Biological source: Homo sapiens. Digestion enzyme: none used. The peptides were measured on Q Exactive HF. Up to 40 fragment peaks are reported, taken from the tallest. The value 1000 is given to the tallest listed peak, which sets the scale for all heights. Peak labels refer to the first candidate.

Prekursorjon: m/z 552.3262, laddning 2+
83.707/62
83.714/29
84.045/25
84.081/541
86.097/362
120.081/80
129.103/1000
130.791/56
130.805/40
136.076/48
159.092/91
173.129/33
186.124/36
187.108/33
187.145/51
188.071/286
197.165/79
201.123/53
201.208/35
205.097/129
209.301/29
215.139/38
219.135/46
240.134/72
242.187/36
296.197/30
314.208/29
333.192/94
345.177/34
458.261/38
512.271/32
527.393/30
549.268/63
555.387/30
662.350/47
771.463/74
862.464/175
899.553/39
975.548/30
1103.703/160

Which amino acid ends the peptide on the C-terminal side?
W = tryptophan.

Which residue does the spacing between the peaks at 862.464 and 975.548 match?
A gap of 113.084 fits leucine or isoleucine (L/I), residue mass 113.084.

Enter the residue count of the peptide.
A total of 9 residues.

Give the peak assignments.
y1 = 205.10; y2 = 333.19; y4 = 549.27; y5 = 662.35; y7 = 862.46; y8 = 975.55; b2 = 242.19; b5 = 555.39; b7 = 771.46; b8 = 899.55; a5 = 527.39; internal ISL-H2O = 296.20; internal ISL = 314.21; internal SEK = 345.18; internal ISEK = 458.26; imm. E-H2O = 84.05; imm. K-NH3 = 84.08; imm. L/I = 86.10; imm. W = 159.09

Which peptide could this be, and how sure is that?
KISLISEKW, secure

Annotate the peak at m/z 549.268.
It is y4 at m/z 549.268: the last 4 residues (SEKW), charge 1+.